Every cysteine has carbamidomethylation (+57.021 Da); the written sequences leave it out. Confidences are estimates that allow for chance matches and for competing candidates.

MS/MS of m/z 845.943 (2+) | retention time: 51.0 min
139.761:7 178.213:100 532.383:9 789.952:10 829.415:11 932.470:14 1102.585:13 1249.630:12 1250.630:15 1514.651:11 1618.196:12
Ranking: {"NTLIM[Oxidation]GLGTQGAEK[GG]K": "toss-up", "NTLIM[Oxidation]GLGTQGAEKK[GG]": "long shot"}
Too few site-determining ions to place the modification firmly.
Annotated peaks (best match): 932.47 y8; 1102.59 y10; 1249.63 y11; 1250.63 y11 M+1

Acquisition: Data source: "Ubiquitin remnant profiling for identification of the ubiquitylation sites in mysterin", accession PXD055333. Sampled organism(s): Homo sapiens. Experimental condition: strain: HEK293T; material: cells; genotype: mysterin ATPase mutant (K2426A/K2775A) overexpression; extract: K-ε-GG ubiquitin remnant peptide enrichment. The proteins had been digested by trypsin. Spectra were recorded on Orbitrap Fusion Lumos using HCD fragmentation.